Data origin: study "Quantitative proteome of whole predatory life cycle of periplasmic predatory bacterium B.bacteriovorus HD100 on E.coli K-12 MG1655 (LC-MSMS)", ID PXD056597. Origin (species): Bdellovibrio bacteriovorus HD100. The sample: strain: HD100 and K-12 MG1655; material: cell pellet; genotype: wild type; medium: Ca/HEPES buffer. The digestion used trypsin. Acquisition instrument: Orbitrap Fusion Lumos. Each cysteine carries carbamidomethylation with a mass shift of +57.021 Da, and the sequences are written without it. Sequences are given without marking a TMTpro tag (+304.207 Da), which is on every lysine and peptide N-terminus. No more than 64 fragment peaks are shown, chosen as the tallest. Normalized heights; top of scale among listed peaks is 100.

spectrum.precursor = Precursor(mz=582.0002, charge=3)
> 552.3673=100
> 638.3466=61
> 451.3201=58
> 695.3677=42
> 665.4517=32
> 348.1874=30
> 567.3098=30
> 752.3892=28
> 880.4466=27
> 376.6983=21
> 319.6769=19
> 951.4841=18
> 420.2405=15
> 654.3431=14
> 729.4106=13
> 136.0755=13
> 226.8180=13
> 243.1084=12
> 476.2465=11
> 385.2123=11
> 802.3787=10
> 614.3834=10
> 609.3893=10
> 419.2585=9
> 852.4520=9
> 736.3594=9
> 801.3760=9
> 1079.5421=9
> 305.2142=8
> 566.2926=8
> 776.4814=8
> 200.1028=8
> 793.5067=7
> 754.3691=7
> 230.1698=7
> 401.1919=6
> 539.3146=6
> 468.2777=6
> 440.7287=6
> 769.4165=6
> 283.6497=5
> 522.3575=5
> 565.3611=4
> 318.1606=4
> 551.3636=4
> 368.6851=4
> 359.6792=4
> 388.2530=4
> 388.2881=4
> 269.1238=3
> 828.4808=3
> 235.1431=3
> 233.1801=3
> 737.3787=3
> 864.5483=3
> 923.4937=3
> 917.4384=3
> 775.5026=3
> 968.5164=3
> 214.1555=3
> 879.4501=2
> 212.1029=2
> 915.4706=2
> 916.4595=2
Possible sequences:
1. DFAGGQAQITK	near certain
PTMs: only the fixed ones
Formula: C65[13C]14H128N16[15N]4O23
Monoisotopic mass: 1742.9812 Da
Mass error: -1.4 ppm
Matched intensity: 61%
Bond coverage: 10 of 10
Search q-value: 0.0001
Protein: Flagellar basal-body rod protein FlgG (flgG, Q6MQE0)
Position in protein: 80-90
Protein's organism: Bdellovibrio bacteriovorus
Observed mass: 1742.979 Da
Stretches of unproven order: none
Interpreted peaks:
- 552.3673: y2
- 638.3466: b3
- 451.3201: y1
- 695.3677: b4
- 665.4517: y3
- 567.3098: b2
- 752.3892: b5
- 880.4466: b6
- 951.4841: b7
- 420.2405: b1
- 243.1084: int(GGQ)
- 852.4520: a6
- 1079.5421: b8
- 305.2142: tag ion
- 776.4814: y4-NH3
- 200.1028: int(QA)
- 793.5067: y4
- 539.3146: a2
- 388.2530: y4-H2O++
- 864.5483: y5
- 923.4937: a7
- 775.5026: y4-H2O
Likely co-fragmented peptide: NM[+15.9949]STYVDYK (3+), giving b2 566.2926, y2 614.3834, y3 729.4106, b4 754.3691, y4 828.4808, b5 917.4384